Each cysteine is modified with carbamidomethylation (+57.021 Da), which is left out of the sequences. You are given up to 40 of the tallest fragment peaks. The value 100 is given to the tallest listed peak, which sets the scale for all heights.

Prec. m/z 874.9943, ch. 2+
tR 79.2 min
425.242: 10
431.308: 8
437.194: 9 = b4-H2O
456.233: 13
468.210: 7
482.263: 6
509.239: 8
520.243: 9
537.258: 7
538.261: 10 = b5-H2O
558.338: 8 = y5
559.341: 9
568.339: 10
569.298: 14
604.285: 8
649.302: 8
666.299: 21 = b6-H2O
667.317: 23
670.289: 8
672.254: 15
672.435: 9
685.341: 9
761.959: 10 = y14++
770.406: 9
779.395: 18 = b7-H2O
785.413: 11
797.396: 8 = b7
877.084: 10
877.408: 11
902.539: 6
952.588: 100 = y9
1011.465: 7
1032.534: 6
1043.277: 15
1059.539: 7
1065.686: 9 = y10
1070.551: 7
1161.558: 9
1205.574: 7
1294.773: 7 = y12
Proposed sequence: EPIDTQIPLAILVNGR
Conf.: strong
Modifications: none
Calculated mass: 1747.9832 Da
Precursor mass error: -5.2 ppm
Matched intensity: 41%
Cleavages seen: 5 of 15
Observed mass: 1747.974 Da

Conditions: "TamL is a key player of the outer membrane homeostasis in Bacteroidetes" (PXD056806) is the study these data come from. Sample from Flavobacterium johnsoniae. The sample: medium: CYE medium. Protein digestion was performed with trypsin. Analysis was carried out on timsTOF Pro.